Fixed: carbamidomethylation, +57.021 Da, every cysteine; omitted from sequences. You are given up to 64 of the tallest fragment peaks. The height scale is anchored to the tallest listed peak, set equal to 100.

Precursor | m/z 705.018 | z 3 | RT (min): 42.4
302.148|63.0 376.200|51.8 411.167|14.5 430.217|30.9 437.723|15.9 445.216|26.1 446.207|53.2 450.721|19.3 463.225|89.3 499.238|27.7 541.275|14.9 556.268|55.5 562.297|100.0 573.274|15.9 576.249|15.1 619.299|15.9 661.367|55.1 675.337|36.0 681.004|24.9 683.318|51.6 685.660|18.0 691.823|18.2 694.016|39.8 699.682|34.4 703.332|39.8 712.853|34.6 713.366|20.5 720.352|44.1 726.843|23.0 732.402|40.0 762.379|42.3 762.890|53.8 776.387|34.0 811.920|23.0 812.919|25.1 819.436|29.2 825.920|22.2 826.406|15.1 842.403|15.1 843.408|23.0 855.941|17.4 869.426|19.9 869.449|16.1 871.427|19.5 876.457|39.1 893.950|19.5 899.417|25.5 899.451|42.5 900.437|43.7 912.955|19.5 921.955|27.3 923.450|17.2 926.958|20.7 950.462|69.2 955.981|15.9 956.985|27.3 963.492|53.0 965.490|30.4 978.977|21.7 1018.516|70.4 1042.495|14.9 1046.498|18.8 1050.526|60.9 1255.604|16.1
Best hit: GRGGGGGGFRGFSSGSAVVSGGSR (confidence 0.99)
Modified residues: none | Molecular formula: C86H137N33O30 | Theoretical neutral mass: 2112.0209 Da | Share of listed intensity explained: 54% | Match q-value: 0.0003 | Neutral mass: 2112.032 Da
Peaks accounted for:
m/z 302.148: y3-17
m/z 376.200: y4
m/z 430.217: b10^2+
m/z 445.216: y5-18
m/z 446.207: y5-17
m/z 463.225: y5
m/z 499.238: b7
m/z 556.268: b8
m/z 562.297: y6
m/z 619.299: b14^2+
m/z 661.367: y7
m/z 675.337: a9
m/z 703.332: b9
m/z 726.843: b17^2+
m/z 732.402: y8
m/z 776.387: b18^2+
m/z 819.436: y9
m/z 825.920: b19^2+
m/z 842.403: b10-17
m/z 869.426: b20^2+
m/z 876.457: y10
m/z 899.417: b11-17
m/z 912.955: y21-18^2+
m/z 921.955: y21^2+
m/z 950.462: y22^2+
m/z 963.492: y11
m/z 1046.498: b12-17
m/z 1050.526: y12

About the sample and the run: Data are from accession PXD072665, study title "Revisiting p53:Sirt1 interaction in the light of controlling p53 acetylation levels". Sample from Homo sapiens. Conditions of this sample: material: recombinant Sirt1; treatment: DSBU cross-linking; extract: AspN and trypsin digest. Digestion was done with trypsin.